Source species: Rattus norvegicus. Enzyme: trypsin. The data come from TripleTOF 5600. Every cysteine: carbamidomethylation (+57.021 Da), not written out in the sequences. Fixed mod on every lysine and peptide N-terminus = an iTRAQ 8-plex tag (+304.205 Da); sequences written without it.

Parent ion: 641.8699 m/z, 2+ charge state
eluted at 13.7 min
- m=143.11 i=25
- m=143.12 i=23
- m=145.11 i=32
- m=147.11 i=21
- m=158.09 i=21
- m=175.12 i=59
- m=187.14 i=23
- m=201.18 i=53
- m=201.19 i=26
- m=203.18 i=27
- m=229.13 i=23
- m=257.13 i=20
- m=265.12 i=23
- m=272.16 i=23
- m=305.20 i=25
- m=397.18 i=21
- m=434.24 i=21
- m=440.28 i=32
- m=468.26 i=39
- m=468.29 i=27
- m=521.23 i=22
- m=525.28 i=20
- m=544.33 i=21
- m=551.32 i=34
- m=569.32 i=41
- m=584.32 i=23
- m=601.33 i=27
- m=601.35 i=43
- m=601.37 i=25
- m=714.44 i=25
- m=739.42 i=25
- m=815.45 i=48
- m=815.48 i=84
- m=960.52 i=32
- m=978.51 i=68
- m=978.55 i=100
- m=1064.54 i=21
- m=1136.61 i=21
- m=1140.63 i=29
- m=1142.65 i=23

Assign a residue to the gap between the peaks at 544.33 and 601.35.
Taking the difference yields 57.02, in agreement with glycine (G), residue mass 57.02.

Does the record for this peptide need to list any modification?
No modification to report.

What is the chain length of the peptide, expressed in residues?
Its length is 9 residues.

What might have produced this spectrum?
- YTIGLGQAR | 0.99

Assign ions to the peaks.
y(1)-NH3 (158.09), y(1) (175.12), y(2)-NH3 (229.13), internal-GQA (257.13), internal-TIG (272.16), a(1) (440.28), y(5) (544.33), b(2)-H2O (551.32), b(2) (569.32), y(6)-NH3 (584.32), y(6) (601.35), y(7) (714.44), y(8) (815.48)

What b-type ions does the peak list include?
b2.

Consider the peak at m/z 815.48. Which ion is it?
The peak at m/z 815.48 is y(8): the last 8 residues (TIGLGQAR), charge 1+.